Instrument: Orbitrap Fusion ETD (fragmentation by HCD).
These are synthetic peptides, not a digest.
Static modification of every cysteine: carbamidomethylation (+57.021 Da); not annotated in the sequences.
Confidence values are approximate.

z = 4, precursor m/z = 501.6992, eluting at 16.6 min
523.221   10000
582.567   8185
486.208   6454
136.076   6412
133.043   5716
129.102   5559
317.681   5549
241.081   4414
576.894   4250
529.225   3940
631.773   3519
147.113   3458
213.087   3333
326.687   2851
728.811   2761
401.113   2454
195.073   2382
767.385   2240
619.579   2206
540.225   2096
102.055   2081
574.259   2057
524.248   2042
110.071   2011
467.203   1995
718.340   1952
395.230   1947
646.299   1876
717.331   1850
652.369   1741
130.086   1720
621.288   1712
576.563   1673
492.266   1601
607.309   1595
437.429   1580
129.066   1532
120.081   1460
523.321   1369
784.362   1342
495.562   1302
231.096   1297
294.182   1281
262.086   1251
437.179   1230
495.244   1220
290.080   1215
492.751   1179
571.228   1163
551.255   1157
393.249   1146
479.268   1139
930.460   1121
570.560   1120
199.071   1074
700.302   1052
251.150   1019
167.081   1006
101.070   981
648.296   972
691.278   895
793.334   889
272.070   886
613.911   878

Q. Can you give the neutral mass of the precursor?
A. Result 2002.768 Da; calc: (m/z − 1.00728) × 4.

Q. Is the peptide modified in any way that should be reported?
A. Yes, the following: deamidation on N7.

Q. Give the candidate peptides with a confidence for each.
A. EECEGHN[Deamidated]GCYDEKTFK
Assignment confidence: 98%

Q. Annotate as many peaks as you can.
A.
582.57 y14^3
486.21 y12^3
136.08 Imm-Y
133.04 Imm-C(cam)
129.10 y1-18
317.68 y5-18^2
241.08 b2-18
529.23 y13^3
631.77 y10^2
147.11 y1
326.69 y5^2
728.81 y12^2
401.11 b3-18
767.39 y6
102.06 a1
574.26 y9^2
110.07 Imm-H
467.20 y11^3
395.23 y3
652.37 y5
130.09 y1-17
437.43 y14^4 13C
120.08 Imm-F
523.32 y4
231.10 a2
294.18 y2
262.09 int(EC-28)
437.18 y14^4
290.08 int(EC)
930.46 y7
700.30 y11^2
793.33 y13^2
272.07 int(EC-18)